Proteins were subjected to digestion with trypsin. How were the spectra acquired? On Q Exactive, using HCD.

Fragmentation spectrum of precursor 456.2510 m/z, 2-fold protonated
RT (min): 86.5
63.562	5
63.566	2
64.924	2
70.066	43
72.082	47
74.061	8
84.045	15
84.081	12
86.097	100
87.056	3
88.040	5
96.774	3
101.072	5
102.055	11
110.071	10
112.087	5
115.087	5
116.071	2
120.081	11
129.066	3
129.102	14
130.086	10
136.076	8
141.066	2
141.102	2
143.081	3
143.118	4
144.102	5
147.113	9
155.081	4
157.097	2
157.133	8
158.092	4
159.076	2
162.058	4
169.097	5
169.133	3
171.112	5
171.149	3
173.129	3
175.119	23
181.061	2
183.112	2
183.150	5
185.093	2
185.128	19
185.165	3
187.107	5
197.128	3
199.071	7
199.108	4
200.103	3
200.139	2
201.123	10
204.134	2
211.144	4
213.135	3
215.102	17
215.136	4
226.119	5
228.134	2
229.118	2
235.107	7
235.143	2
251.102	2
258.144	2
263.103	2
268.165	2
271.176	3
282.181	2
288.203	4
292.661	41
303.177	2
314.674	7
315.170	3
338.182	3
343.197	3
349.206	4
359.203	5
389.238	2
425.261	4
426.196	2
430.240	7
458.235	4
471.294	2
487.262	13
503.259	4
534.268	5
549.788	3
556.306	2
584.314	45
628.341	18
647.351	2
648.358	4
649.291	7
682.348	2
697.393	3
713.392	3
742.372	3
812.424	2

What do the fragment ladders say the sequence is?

Given a precursor m/z of 456.2510 and a charge of 2+, the neutral mass equals 910.487 Da.

y series | from C-terminus | start H2O + H+ (19.018):
y1 175.119: +156.101 = R
y3 359.203: +184.084 = a gap that may be P + S (this step gives no order)
y4 430.240: +71.037 = A
y5 487.262: +57.022 = G
y6 584.314: +97.052 = P
y7 697.393: +113.079 = L/I
y8 812.424: +115.031 = D
Whole peptide (MH+) minus the last y ion: 99.07 = V

The steps fix VDLPGA[184.084 Da]R, where a mass stands for residues that they leave open. Leu and Ile weigh the same, so both are written L.

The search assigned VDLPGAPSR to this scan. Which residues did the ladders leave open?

- PS: calculated 184.085, observed 184.084
Its calculated mass is 910.487 Da, and the precursor gives 910.487.

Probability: 99%
Ions assigned:
70.066: P immonium
72.082: V immonium
86.097: L/I immonium
88.040: D immonium
101.072: int. GA-28
112.087: R-17 immonium
129.066: int. GA
141.102: int. AP-28
155.081: int. PG
157.097: int. PS-28
158.092: y1-17
169.097: int. AP
175.119: y1
183.150: int. LP-28
185.093: int. PS
187.107: a2
201.123: int. DL-28
211.144: int. LP
215.102: b2
226.119: int. PGA
229.118: int. DL
268.165: int. LPG
292.661: y6^2+
349.206: y7^2+
359.203: y3
430.240: y4
487.262: y5
584.314: y6
697.393: y7
812.424: y8